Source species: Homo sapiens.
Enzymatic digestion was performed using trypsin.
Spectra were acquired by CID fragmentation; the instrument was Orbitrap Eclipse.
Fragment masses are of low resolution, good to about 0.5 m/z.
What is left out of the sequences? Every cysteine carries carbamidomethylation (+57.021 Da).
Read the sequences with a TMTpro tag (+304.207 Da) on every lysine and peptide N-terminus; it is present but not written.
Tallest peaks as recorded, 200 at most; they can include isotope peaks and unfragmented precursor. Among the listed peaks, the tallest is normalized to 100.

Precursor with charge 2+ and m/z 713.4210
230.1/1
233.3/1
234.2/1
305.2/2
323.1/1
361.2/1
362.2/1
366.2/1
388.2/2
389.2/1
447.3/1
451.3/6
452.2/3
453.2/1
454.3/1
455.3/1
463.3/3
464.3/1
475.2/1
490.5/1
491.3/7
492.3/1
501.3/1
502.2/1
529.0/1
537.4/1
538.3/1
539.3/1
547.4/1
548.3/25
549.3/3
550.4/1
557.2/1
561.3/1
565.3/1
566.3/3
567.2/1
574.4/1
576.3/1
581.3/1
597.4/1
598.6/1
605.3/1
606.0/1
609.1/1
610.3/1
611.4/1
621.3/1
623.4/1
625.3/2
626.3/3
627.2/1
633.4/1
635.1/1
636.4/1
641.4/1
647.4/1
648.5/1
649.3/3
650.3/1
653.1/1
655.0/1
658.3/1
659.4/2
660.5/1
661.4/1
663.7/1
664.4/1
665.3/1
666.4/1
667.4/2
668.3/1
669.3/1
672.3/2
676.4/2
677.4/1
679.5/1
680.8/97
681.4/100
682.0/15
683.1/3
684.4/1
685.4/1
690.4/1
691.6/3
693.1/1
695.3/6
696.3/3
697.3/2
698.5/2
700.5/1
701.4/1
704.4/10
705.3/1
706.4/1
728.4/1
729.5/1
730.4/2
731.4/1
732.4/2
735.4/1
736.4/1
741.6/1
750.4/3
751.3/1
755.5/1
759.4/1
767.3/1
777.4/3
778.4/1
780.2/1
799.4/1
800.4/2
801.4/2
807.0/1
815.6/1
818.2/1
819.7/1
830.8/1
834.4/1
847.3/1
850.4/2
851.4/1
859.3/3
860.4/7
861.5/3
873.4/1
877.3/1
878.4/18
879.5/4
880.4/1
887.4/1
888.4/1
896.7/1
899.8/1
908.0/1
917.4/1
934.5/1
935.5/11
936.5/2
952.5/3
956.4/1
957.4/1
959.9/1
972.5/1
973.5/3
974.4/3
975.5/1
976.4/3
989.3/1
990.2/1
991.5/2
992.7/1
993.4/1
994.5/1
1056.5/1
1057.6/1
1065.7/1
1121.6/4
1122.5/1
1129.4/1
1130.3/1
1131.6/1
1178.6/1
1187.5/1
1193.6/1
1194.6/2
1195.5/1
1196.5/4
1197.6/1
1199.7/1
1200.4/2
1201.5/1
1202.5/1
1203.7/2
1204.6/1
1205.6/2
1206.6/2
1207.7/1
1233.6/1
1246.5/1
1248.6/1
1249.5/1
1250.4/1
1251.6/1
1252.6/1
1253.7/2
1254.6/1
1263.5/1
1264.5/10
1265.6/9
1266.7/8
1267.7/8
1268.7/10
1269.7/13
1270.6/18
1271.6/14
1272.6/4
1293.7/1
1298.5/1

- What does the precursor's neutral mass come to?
  M = (m/z − 1.00728) × 2 = 1424.827 Da.

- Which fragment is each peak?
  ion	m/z
y1+	451.3
a1+	463.3
b1+	491.3
b1+ isotope	492.3
b2+ or y2+	548.3
b3+	649.3
b3+ isotope	650.3
precursor-H2O++	704.4
b4+	750.4
b4+ isotope	751.3
y4+	777.4
y4+ isotope	778.4
b5+ or y5+	878.4
y6+	935.5
y6+ isotope	936.5

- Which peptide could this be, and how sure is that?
  WGTTQPK
Reliability: 98%
Next best: none